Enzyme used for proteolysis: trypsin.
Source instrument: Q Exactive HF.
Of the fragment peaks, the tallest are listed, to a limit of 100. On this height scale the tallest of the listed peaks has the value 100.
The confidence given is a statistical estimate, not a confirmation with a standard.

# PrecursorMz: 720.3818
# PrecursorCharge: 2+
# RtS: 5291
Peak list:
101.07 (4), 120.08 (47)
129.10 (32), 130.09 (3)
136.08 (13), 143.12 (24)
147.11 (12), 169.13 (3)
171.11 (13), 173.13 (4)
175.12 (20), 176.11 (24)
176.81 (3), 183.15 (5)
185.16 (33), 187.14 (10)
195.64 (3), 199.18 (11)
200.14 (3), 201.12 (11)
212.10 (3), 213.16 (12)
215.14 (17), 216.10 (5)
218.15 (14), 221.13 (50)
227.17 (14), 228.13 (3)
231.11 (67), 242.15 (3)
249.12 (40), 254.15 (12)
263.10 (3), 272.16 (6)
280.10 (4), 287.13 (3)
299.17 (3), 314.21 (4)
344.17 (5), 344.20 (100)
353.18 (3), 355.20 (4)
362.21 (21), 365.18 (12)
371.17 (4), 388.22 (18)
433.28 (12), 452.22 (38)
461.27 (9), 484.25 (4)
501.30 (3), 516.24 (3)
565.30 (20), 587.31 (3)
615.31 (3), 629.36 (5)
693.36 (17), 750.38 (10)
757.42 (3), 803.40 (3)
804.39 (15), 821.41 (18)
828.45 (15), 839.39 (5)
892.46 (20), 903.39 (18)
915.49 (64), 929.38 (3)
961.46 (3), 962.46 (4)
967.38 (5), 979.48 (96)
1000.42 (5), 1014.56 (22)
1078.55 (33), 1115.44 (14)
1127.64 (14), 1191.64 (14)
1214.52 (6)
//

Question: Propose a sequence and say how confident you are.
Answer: FTLVSAQQLSM[Oxidation]AK
Assignment confidence: 0.99

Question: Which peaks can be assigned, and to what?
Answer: b3-H2O at 344.20, y9 at 979.48, b2-H2O at 231.11, y9-CH4SO at 915.49, a2 at 221.13, imm F at 120.08, b2 at 249.12, y4 at 452.22, y10 at 1078.55, int. LV-CO at 185.16, y1-H2O at 129.10, y10-CH4SO at 1014.56, b3 at 362.21, y8 at 892.46, y5 at 565.30, y7 at 821.41, y4-CH4SO at 388.22, int. TL at 215.14, y6 at 693.36, y7-NH3 at 804.39, y8-CH4SO at 828.45, y11 at 1191.64, y11-CH4SO at 1127.64, y2 at 218.15, int. LV at 213.16, y1 at 147.11, y3 at 365.18, a4 at 433.28, y2-NH3 at 201.12, int. TL-CO at 187.14, b4 at 461.27, y6-CH4SO at 629.36, int. TLV at 314.21, y9-NH3 at 962.46, imm Q at 101.07, y9-H2O at 961.46, y1-NH3 at 130.09, y7-CH4SO at 757.42, int. SAQ at 287.13, y11-H2O++ at 587.31, y7-H2O at 803.40, int. QL at 242.15, y5-CH4SO at 501.30, y2-H2O at 200.14

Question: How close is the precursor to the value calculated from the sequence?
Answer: theoretical_mz=720.3818; error=0.0 ppm.

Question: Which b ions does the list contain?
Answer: b2, b3 and b4.